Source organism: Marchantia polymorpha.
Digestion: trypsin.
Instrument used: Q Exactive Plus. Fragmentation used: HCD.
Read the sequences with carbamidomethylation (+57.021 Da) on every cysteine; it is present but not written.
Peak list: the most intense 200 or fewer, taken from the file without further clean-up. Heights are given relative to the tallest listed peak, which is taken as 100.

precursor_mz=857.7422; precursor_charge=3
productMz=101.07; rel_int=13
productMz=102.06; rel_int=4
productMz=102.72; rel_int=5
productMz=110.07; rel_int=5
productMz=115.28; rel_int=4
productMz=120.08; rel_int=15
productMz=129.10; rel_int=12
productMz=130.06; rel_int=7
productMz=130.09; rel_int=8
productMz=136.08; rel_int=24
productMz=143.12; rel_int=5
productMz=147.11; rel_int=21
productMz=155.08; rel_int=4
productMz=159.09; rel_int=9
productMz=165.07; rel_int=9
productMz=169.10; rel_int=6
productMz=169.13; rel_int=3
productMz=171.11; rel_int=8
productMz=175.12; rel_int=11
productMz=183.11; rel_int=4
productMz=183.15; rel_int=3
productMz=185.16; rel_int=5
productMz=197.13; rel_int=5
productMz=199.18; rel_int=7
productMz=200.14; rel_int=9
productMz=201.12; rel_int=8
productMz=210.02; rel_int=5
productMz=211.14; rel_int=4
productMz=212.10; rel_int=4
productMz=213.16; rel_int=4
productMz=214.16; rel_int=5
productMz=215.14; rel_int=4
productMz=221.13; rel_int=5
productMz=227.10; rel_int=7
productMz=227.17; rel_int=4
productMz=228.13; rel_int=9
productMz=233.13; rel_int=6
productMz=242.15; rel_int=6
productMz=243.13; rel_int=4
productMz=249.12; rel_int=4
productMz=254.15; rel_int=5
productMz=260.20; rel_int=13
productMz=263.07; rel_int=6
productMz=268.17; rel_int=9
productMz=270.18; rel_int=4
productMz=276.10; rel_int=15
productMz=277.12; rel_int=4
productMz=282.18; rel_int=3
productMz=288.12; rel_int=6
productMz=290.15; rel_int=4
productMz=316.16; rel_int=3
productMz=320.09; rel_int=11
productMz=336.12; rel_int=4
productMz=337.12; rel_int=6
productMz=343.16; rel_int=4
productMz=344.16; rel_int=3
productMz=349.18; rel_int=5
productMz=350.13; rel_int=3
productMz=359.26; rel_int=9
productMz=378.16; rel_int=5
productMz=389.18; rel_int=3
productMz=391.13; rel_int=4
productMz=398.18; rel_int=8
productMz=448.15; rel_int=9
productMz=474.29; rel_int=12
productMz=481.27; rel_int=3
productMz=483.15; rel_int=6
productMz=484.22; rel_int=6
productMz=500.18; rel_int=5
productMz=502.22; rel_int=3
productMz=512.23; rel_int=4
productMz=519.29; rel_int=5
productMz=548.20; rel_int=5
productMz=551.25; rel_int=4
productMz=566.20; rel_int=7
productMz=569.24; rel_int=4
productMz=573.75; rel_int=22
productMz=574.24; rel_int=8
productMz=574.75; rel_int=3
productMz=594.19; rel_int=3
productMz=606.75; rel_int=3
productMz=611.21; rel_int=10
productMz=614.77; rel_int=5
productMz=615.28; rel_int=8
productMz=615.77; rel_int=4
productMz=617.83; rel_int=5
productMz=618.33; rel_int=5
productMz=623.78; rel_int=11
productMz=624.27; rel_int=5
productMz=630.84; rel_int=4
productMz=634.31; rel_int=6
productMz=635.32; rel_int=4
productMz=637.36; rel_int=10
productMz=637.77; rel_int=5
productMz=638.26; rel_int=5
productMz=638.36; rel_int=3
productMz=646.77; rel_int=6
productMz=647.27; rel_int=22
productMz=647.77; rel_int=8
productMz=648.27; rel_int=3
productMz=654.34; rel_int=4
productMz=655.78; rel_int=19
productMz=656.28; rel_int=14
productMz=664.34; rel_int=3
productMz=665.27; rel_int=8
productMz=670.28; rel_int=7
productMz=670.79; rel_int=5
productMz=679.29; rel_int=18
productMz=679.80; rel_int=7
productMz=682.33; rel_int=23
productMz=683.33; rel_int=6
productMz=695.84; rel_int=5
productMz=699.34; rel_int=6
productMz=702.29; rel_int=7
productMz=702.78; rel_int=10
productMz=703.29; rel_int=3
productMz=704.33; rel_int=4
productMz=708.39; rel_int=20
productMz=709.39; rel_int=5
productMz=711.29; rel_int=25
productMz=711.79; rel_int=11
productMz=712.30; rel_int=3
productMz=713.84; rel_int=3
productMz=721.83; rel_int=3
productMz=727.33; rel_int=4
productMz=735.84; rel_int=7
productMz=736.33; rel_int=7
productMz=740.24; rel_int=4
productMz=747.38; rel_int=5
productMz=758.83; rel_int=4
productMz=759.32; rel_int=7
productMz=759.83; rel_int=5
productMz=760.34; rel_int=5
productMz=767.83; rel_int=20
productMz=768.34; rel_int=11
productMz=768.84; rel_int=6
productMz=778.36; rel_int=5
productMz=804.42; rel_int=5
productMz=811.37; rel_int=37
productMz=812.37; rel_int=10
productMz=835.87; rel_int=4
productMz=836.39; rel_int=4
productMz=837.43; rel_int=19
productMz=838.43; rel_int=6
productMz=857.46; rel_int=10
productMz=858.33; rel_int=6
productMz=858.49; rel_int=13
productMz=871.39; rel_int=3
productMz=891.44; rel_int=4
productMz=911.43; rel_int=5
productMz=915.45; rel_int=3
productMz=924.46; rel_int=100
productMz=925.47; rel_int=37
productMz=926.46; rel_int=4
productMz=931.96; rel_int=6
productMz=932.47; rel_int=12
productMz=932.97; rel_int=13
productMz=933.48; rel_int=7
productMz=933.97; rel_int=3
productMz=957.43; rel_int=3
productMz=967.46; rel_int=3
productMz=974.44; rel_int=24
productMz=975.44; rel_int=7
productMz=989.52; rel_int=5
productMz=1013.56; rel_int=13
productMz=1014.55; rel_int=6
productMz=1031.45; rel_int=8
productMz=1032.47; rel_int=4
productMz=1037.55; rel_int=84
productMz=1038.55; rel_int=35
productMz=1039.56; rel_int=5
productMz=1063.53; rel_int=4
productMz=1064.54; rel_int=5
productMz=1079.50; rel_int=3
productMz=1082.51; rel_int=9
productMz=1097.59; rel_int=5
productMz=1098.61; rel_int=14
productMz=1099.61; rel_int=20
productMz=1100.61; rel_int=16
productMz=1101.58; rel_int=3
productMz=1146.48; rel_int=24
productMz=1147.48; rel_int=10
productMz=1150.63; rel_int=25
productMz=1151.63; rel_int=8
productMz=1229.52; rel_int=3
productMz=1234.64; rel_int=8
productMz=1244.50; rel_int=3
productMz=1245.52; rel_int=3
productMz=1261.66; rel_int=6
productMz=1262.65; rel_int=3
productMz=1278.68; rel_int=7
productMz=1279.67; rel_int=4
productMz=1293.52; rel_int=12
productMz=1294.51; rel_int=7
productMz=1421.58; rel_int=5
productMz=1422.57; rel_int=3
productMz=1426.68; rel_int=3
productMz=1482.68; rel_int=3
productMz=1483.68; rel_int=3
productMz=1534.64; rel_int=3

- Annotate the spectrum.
  147.11 y1 | 260.20 y2 | 359.26 y3 | 474.29 y4 | 708.39 y6 | 837.43 y7 | 924.46 y8 | 1037.55 y9 | 1150.63 y10 | 398.18 b3 | 512.23 b4 | 682.33 b6 | 811.37 b7 | 974.44 b8 | 1031.45 b9 | 1146.48 b10 | 573.75 b10²⁺ | 1293.52 b11 | 647.27 b11²⁺ | 1421.58 b12 | 711.29 b12²⁺ | 767.83 b13²⁺ | 129.10 y1-H2O | 130.09 y1-NH3 | 1261.66 y11-NH3 | 630.84 y11-H2O²⁺ | 197.13 b2-CH4SO | 747.38 b7-CH4SO | 967.46 b9-CH4SO | 1229.52 b11-CH4SO | 638.26 b11-H2O²⁺ | 702.29 b12-H2O²⁺ | 702.78 b12-NH3²⁺ | 758.83 b13-H2O²⁺ | 759.32 b13-NH3²⁺ | 233.13 a2 | 654.34 a6 | 143.12 internal GI-CO | 171.11 internal GI | 183.11 internal IS-H2O | 185.16 internal VL-CO | 199.18 internal LI-CO | 201.12 internal IS | 213.16 internal VL | 214.16 internal QL-CO | 215.14 internal IE-CO | 227.17 internal LI | 242.15 internal QL | 243.13 internal IE | 263.07 internal DM[+15.9949] | 276.10 internal M[+15.9949]Q | 288.12 internal SEA | 320.09 internal GDM[+15.9949] | 336.12 internal YGD | 350.13 internal EYG | 378.16 internal YDV | 389.18 internal M[+15.9949]QL | 391.13 internal DM[+15.9949]Q | 448.15 internal GDM[+15.9949]Q | 483.15 internal YGDM[+15.9949] | 101.07 imm(Q) | 102.06 imm(E) | 110.07 imm(H) | 136.08 imm(Y) | 574.24 b10²⁺ isotope | 574.75 b10²⁺ 2nd isotope | 647.77 b11²⁺ isotope | 648.27 b11²⁺ 2nd isotope | 683.33 b6 isotope | 711.79 b12²⁺ isotope | 712.30 b12²⁺ 2nd isotope | 759.83 b13-NH3²⁺ isotope | 768.34 b13²⁺ isotope | 768.84 b13²⁺ 2nd isotope | 812.37 b7 isotope | 838.43 y7 isotope | 925.47 y8 isotope | 926.46 y8 2nd isotope | 975.44 b8 isotope | 1038.55 y9 isotope | 1039.56 y9 2nd isotope | 1147.48 b10 isotope | 1151.63 y10 isotope | 1262.65 y11-NH3 isotope | 1294.51 b11 isotope

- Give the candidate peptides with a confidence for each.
  * M[+15.9949]IHNGIEYGDM[+15.9949]QLISEAYDVLK (confidence 99%)

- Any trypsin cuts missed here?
  Zero missed sites.

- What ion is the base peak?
  The ion observed at m/z 924.46 is y8. It represents the last 8 residues (SEAYDVLK), charge 1+.

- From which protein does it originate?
  6-phosphogluconate dehydrogenase, decarboxylating (Mp_6g16320, A0AAF6BSN3), residues 189 to 210.

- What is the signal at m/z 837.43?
  What appears at m/z 837.43 is y7, namely the last 7 residues (EAYDVLK), charge 1+.